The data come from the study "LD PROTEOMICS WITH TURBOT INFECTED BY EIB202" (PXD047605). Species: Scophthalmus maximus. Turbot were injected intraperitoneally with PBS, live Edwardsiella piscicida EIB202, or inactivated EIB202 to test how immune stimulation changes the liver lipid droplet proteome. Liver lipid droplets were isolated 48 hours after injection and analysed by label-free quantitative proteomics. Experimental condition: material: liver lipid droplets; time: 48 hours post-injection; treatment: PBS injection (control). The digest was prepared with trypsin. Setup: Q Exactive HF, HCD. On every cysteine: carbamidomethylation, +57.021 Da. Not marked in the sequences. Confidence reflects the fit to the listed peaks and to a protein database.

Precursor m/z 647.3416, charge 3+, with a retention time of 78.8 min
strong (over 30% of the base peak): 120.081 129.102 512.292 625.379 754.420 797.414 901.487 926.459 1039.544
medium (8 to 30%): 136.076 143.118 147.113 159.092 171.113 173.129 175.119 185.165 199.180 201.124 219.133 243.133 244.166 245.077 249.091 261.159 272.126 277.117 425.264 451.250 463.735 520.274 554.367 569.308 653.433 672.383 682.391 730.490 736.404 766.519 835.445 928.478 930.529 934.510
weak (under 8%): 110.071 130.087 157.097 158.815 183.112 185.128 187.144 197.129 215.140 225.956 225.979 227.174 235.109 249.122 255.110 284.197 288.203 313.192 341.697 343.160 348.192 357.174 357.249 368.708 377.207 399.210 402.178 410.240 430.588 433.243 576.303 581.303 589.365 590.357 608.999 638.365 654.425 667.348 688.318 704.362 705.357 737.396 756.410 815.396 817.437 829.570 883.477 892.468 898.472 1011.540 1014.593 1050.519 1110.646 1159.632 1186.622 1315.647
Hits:
1) DRPSLLDELFEISHIR: 0.90
Modified residues: none
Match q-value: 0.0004
Measured neutral mass: 1939.003 Da
Termini: one end was not made by the enzyme
Stretches of unproven order: D1-L5
Peak identities: y1+ 175.12 | y2+ 288.20 | y3+ 425.26 | y4+ 512.29 | y5+ 625.38 | y5++ 313.19 | y6+ 754.42 | y7+ 901.49 | y7++ 451.25 | y8+ 1014.59 | b5+ 569.31 | b6+ 682.39 | b6++ 341.70 | b7+ 797.41 | b7++ 399.21 | b8+ 926.46 | b8++ 463.74 | b9+ 1039.54 | b9++ 520.27 | b10+ 1186.62 | b11+ 1315.65 | b15++ 883.48 | y6-H2O+ 736.40 | y6-NH3+ 737.40 | y6-H2O++ 368.71 | b2-NH3+ 255.11 | SL-CO internal 173.13 | SL-H2O internal 183.11 | LL-CO internal 199.18 | SL internal 201.12 | EL-CO internal 215.14 | LL internal 227.17 | EL internal 243.13 | DE internal 245.08 | FE-CO internal 249.12 | LF internal 261.16 | FE internal 277.12 | Imm-H 110.07 | Imm-F 120.08